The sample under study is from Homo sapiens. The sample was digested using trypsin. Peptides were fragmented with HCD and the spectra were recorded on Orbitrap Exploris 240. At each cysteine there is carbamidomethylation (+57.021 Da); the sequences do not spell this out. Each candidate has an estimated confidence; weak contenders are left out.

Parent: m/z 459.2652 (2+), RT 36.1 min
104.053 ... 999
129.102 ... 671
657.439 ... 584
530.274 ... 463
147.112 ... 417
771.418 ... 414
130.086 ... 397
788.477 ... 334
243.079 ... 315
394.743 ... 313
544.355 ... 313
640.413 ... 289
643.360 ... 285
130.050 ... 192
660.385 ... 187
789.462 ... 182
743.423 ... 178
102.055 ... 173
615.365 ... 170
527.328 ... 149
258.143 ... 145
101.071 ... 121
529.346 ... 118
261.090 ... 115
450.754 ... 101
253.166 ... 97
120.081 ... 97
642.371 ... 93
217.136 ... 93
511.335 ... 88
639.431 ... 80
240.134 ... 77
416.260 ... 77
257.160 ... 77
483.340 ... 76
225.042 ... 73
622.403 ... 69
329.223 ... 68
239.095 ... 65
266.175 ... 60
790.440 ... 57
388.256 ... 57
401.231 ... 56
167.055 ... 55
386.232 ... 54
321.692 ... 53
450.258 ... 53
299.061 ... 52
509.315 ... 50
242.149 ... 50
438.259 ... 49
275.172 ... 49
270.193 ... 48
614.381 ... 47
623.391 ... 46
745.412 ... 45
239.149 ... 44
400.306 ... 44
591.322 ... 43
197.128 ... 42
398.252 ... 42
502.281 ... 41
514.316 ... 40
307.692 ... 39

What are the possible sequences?
[+42.0106]-SMLRLQK
Conf.: firm, 99%

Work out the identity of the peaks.
- 104.053: immonium M
- 129.102: y1-H2O
- 657.439: y5
- 530.274: b4
- 147.112: y1
- 771.418: b6
- 130.086: y1-NH3
- 788.477: y6
- 243.079: b2-H2O
- 394.743: y6²⁺
- 544.355: y4
- 640.413: y5-NH3
- 643.360: b5
- 130.050: b1
- 743.423: a6
- 102.055: a1
- 615.365: a5
- 527.328: y4-NH3
- 258.143: y2-NH3
- 101.071: immonium Q
- 261.090: b2
- 450.754: prec-NH3²⁺
- 511.335: LRLQ internal
- 257.160: y2-H2O
- 329.223: y5²⁺
- 388.256: y3
- 401.231: MLR internal
- 386.232: y6-NH3²⁺
- 450.258: prec-H2O²⁺
- 242.149: LQ internal
- 275.172: y2
- 270.193: LR internal
- 398.252: RLQ internal
- 502.281: a4
- 514.316: MLRL internal

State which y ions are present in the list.
y1, y2, y3, y4, y5 and y6.

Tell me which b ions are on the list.
b1, b2, b4, b5 and b6.